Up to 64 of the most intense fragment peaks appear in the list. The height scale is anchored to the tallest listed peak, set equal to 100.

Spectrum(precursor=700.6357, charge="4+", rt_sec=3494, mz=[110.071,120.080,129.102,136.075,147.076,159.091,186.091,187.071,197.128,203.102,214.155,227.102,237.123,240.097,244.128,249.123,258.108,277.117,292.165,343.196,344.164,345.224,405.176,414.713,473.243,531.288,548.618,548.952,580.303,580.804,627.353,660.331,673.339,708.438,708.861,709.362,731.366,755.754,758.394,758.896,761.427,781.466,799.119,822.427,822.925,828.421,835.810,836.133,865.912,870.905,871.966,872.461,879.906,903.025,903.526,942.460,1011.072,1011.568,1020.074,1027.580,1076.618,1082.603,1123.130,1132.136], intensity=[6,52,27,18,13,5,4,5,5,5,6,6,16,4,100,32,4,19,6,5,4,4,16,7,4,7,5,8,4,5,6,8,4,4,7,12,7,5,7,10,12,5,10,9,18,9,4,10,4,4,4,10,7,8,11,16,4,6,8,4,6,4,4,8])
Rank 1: FEQLGEYKFQNALLVRYTKKVPQ
Confidence in the match: strong, 90%
Formula: C131H203N33O35 | Calculated monoisotopic mass: 2798.5119 Da | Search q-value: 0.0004 | Protein: Albumin (ALB, P02768) | Order not shown by the fragments: F1-E2, G5-K8, F9-N11, A12-K20
Assignments: y1 = 147.076, y2 = 244.128, y3 = 343.196, y12^2+ = 708.438, y15^2+ = 903.025, y19^3+ = 761.427, y20^3+ = 799.119, b2 = 277.117, b3 = 405.176, y2-17 = 227.102, a2 = 249.123, GE internal = 187.071, VP internal = 197.128, EQ-18 internal = 240.097, EQ internal = 258.108, YK internal = 292.165, F immonium = 120.080, Y immonium = 136.075, y15^2+ isotope = 903.526

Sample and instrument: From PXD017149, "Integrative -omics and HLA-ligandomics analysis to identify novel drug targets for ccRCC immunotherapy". The origin of the sample is Homo sapiens. Sample conditions: material: tumor tissue; clinical group: clear cell renal cell carcinoma; extract: HLA class II peptides (Tü39 and L243 immunoprecipitation). Enzyme: none (no digestion step). Fragmentation by HCD; spectra measured on LTQ Orbitrap.